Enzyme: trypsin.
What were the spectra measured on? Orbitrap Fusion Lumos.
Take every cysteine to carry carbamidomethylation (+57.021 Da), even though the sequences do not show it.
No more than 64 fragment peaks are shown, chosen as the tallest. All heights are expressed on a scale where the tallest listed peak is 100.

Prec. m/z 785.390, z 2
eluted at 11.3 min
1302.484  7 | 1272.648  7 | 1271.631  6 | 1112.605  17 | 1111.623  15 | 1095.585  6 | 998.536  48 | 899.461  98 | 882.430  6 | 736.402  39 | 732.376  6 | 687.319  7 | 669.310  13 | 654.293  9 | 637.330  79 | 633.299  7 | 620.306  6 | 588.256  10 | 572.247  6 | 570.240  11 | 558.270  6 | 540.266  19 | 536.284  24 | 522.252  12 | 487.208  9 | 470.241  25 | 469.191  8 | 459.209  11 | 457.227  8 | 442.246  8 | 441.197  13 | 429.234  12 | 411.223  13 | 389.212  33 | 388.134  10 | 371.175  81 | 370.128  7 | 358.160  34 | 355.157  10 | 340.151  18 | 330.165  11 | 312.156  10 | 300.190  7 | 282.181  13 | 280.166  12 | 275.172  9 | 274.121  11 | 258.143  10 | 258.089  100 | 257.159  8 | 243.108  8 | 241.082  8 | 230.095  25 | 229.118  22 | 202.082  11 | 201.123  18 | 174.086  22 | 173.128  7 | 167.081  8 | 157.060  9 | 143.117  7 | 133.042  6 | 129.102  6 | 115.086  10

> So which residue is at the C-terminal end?
Lysine, i.e. K.

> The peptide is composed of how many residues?
13 amino acid residues.

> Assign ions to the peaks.
y2 +QK = 275.17, y3 +N = 389.21, y4 +F = 536.28, y5 +T = 637.33, y6 +V = 736.40, y7 +Y = 899.46, y8 +V = 998.54, y9 +L = 1111.62, y10 +C = 1271.63, b2 +NS = 202.08, b5 +PCL = 572.25, y1-H2O = 129.10, y2-H2O = 257.16, y2-NH3 = 258.14, y5-NH3 = 620.31, y7-NH3 = 882.43, b6-NH3 = 654.29, a2 = 174.09, internal PCL = 371.18, internal PCLV = 470.24, internal PCLVYV = 732.38, immonium C(cam) = 133.04

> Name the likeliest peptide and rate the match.
1. NSPCLVYVTFNQK (99%)

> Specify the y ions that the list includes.
y2, y3, y4, y5, y6, y7, y8, y9 and y10.

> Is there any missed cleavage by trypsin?
No missed cleavages.